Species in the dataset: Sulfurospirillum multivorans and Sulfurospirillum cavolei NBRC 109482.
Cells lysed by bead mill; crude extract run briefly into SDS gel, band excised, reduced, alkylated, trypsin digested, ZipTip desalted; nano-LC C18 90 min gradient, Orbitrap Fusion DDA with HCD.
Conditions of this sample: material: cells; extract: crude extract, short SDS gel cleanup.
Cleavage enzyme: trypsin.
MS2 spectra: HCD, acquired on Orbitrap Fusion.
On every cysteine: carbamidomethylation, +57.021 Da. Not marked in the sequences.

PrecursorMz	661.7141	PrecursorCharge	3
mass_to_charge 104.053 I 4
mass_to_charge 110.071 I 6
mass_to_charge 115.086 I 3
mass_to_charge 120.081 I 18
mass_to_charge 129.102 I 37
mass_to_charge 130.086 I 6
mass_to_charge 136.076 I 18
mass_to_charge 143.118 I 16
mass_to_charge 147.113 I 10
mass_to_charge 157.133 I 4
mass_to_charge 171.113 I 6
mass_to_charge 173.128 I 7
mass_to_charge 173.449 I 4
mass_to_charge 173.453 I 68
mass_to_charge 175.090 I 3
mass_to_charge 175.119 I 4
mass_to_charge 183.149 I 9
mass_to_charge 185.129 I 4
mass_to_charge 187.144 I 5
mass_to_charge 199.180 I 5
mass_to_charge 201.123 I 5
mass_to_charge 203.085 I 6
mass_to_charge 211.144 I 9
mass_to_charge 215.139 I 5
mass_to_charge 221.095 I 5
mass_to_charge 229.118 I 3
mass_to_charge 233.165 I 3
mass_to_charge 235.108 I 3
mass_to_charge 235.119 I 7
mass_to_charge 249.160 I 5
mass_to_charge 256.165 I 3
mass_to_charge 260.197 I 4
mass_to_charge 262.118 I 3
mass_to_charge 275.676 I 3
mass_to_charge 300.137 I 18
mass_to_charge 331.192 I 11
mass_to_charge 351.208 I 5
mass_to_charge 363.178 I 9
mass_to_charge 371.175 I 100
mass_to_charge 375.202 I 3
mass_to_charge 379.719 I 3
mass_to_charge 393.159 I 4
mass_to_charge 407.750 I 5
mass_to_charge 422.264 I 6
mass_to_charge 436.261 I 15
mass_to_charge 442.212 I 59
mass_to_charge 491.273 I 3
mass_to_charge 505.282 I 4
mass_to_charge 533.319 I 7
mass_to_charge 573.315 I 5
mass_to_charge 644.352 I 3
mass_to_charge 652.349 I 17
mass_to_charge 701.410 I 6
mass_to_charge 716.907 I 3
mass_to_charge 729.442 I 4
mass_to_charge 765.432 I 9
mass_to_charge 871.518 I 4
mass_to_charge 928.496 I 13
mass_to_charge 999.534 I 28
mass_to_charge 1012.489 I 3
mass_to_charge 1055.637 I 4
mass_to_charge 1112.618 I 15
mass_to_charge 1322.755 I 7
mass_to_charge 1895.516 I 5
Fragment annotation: 104.053 [immonium M], 110.071 [immonium H], 120.081 [immonium F], 129.102 [y1-H2O], 130.086 [y1-NH3], 136.076 [immonium Y], 143.118 [a2], 147.113 [y1], 171.113 [b2], 260.197 [y2], 331.192 [b6++], 363.178 [internal PHQ], 375.202 [internal IFN], 379.719 [b7++], 393.159 [internal FNM], 436.261 [b8++], 491.273 [internal KPHQ], 505.282 [y4], 533.319 [b5], 573.315 [internal PHQPL], 644.352 [b6-NH3], 652.349 [y5], 765.432 [y6], 871.518 [b8], 928.496 [y7], 999.534 [y8], 1055.637 [b10], 1112.618 [y9], 1322.755 [y11]
Possible identities:
* GLKPHQPLLAYIFNMIK 99%
PTMs: none
Calculated monoisotopic mass: 1982.1176 Da
Bonds covered: 12 of 16
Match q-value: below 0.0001
Residues the ladder does not order: G1-L2, K3-H5, N14-M15